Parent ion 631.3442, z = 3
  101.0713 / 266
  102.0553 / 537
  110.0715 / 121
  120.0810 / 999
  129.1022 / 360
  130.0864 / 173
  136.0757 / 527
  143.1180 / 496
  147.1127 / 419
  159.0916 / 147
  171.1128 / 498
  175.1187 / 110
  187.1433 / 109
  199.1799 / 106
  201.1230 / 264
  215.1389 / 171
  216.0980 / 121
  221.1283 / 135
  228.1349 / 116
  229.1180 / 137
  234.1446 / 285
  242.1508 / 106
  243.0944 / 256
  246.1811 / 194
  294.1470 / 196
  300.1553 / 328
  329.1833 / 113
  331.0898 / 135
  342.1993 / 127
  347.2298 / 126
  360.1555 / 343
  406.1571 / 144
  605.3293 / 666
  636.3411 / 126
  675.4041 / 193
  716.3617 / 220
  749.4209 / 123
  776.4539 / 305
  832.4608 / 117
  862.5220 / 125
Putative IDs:
1. LTLNTFELQVQPFDVK	0.90
PTMs: none
Formula: C88H138N20O26
Error: +0.9 ppm
Share of listed intensity explained: 47%
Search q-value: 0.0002
Protein: Lysosomal-associated membrane protein 2 (lamp2, A0A2R8Q0I4)
Species: Danio rerio
Observed mass: 1891.011 Da
Order not shown by the fragments: L1-T2, L3-Q9, V10-Q11, P12-D14
Fragment matches:
m/z 101.0713: immonium Q
m/z 102.0553: immonium E
m/z 120.0810: immonium F
m/z 129.1022: y1-H2O
m/z 130.0864: y1-NH3
m/z 147.1127: y1
m/z 187.1433: a2
m/z 215.1389: b2
m/z 246.1811: y2
m/z 329.1833: int(TLN)
m/z 360.1555: int(PFD)
m/z 605.3293: y5
m/z 716.3617: y6-NH3
m/z 832.4608: y7

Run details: This one is from Danio rerio. 25 larval heads lysed in LYSE buffer with beads and sonication; iST kit (PreOmics) digestion; C18 nano-LC (Ultimate 3000 RSLCnano) on Q Exactive, HCD; MaxQuant label-free quantification. The sample: material: larval heads. enzyme=trypsin. MS used: Q Exactive. Where isotope peaks gave a fragment's charge, it was converted to its singly charged m/z.